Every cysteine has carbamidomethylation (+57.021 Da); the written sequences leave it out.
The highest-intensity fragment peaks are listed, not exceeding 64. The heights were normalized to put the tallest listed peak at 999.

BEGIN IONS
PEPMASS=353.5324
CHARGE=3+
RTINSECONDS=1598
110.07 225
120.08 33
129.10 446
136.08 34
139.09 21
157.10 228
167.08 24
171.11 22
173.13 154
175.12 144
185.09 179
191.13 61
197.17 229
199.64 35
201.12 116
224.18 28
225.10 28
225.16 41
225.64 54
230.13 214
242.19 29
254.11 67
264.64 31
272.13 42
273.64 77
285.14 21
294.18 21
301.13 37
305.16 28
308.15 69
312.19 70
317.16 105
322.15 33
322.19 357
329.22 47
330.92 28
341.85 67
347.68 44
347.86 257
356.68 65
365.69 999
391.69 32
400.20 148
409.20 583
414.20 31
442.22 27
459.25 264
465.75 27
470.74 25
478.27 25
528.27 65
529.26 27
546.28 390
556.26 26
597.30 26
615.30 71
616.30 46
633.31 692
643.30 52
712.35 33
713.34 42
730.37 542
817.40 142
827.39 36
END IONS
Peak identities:
mz,ion
110.07,imm H
120.08,imm F
157.10,internal SP-CO
167.08,internal SP-H2O
173.13,internal IS-CO
175.12,y1
185.09,internal SP
201.12,internal IS
224.18,b2-H2O
225.10,internal SH
225.16,b2-NH3
230.13,y3 2+
242.19,b2
254.11,internal SPS-H2O
264.64,y4-H2O 2+
272.13,internal SPS
273.64,y4 2+
285.14,internal HF
305.16,y2-NH3
308.15,y5-H2O 2+
312.19,b3-NH3
317.16,y5 2+
322.19,y2
329.22,b3
347.86,parent-NH3 3+
356.68,y6-H2O 2+
365.69,y6 2+
400.20,y7-H2O 2+
409.20,y7 2+
442.22,y3-NH3
459.25,y3
465.75,y8 2+
528.27,y4-H2O
546.28,y4
615.30,y5-H2O
633.31,y5
712.35,y6-H2O
713.34,y6-NH3
730.37,y6
817.40,y7
Shortlist: {"KISPSSHFR": "very high"}
Mods: none; Chemical formula: C47H75N15O13; Calculated monoisotopic mass: 1057.5669 Da; Share of listed intensity explained: 82%; Bonds covered: 8 of 8; From protein: Protocadherin beta-16 (PCDHB16, Q9NRJ7); Precursor neutral mass: 1057.575 Da; Order taken from the database: none

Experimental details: This sample is of Homo sapiens origin. Fragmentation technique: HCD.